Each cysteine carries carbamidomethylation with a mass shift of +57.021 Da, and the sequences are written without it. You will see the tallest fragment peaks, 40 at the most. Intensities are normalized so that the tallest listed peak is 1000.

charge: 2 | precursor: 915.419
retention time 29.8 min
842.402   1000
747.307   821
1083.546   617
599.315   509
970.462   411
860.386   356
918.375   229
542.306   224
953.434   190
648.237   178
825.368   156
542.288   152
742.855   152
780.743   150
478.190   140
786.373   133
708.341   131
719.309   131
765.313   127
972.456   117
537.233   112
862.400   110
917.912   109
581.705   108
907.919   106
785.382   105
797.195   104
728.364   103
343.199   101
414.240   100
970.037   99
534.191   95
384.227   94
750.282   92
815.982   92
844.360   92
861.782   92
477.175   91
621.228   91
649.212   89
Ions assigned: 343.199 = y3+, 414.240 = y4+, 477.175 = b4+, 534.191 = b5+, 542.306 = y5+, 599.315 = y6+, 648.237 = b6+, 719.309 = a7+, 728.364 = y7+, 742.855 = y15++, 747.307 = b7+, 785.382 = y8+, 825.368 = y9-NH3+, 842.402 = y9+, 860.386 = b8+, 953.434 = y10-NH3+, 970.462 = y10+, 1083.546 = y11+
ID: (-18.01)-EAYMGNVLQGGEGQAPAR (75%); else something unlisted (25%)
Precursor neutral mass: 1828.823 Da

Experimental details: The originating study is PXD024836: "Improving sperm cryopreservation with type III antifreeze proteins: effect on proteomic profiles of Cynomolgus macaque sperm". The sample was digested using trypsin. Measurements were performed with timsTOF Pro as the instrument.